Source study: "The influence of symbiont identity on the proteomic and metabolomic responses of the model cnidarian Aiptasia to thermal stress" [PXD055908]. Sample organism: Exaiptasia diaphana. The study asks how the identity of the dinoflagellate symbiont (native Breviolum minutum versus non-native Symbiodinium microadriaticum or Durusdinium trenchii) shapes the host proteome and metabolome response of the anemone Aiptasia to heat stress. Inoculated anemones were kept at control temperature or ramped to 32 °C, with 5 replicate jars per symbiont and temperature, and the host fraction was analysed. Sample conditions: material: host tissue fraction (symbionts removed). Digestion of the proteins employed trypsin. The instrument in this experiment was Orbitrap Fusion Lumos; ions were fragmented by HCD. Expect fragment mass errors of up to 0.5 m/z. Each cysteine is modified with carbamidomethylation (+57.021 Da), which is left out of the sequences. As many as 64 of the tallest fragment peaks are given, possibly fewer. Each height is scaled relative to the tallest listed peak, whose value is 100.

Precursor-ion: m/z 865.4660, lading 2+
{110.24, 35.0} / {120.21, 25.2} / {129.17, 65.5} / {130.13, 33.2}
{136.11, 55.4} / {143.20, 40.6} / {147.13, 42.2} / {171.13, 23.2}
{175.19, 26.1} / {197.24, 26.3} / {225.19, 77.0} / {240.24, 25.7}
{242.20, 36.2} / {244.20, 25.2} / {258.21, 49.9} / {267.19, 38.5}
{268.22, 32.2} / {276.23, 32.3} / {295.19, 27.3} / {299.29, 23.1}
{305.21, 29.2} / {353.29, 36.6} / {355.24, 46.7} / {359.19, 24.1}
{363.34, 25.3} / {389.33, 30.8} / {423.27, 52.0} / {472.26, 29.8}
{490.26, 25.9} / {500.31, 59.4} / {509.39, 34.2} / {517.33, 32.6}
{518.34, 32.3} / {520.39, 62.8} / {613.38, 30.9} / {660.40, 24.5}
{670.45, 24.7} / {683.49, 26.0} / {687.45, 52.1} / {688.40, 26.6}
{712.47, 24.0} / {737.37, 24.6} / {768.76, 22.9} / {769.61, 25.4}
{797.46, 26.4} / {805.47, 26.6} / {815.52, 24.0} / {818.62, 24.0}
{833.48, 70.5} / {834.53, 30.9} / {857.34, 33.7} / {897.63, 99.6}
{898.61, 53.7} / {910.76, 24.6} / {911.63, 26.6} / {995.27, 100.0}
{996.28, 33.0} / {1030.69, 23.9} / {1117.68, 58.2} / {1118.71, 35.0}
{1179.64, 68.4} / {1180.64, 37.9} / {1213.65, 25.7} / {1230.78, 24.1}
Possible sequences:
#1 HSQFIGYPIGLQLEK | almost certain
Modified residues: none
Formula: C81H124N20O22
Theoretical neutral mass: 1728.9199 Da
Share of listed intensity explained: 46%
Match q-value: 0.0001
Source protein: Histidine kinase/HSP90-like ATPase domain-containing protein (A0A913WZW4)
Location: 209-223
Organism: Exaiptasia diaphana
Order not shown by the fragments: H1-S2, P8-I9, G10-L11
Fragment annotation: 147.13 y1, 276.23 y2, 389.33 y3, 517.33 y4, 687.45 y6, 897.63 y8, 1117.68 y10, 1230.78 y11, 225.19 b2, 353.29 b3, 500.31 b4, 613.38 b5, 670.45 b6, 833.48 b7, 1213.65 b11, 129.17 y1-H2O, 815.52 b7-H2O, 197.24 a2, 472.26 a4, 805.47 a7, 120.21 imm. F, 136.11 imm. Y, 688.40 y6 iso1, 834.53 b7 iso1, 898.61 y8 iso1, 1118.71 y10 iso1